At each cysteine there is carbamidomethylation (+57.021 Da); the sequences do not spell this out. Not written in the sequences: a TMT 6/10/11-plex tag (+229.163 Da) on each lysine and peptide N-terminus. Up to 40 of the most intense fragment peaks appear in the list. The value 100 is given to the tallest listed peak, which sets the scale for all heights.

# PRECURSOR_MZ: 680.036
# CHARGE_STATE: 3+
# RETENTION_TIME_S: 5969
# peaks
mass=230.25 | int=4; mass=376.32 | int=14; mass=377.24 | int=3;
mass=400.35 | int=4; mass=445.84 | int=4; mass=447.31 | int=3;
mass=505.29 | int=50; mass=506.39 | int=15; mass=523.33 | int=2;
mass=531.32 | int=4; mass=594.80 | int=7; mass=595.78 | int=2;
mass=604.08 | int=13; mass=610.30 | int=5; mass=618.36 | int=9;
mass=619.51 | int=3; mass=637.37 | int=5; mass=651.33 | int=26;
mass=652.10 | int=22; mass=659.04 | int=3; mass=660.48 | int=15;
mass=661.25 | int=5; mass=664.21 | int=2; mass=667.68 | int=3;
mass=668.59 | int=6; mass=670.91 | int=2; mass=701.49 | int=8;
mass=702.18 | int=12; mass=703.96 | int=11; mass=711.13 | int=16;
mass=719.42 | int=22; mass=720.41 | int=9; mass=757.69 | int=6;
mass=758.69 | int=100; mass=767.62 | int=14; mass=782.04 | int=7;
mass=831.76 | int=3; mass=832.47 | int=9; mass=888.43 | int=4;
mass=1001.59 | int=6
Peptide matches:
1. M[+15.9949]N[+0.9840]GNNLSQTITIEK (0.65)
2. M[+15.9949]NGN[+0.9840]NLSQTITIEK (0.15)
3. M[+15.9949]NGNN[+0.9840]LSQTITIEK (0.10)
Source protein: Ubiquitinconjugating enzyme subfamily protein (PAPYR_6789, A0ABQ8UK41)
Assigned peaks, assuming the first:
ion	m/z
y1	376.32
y2	505.29
y2 13C	506.39
b9-H2O^2+	594.80
b9^2+	604.08
y3	618.36
y3 13C	619.51
b10-H2O^2+	651.33
b10^2+	660.48
y4-H2O	701.49
b11^2+	711.13
y4	719.42
y4 13C	720.41
b12-H2O^2+	758.69
b12^2+	767.62
y5	832.47

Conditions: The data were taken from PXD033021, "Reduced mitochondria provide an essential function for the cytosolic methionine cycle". The sample was taken from Paratrimastix pyriformis. The sample was digested using trypsin. Measured on Orbitrap Fusion (CID). The fragment scans are low resolution (about ±0.5 m/z).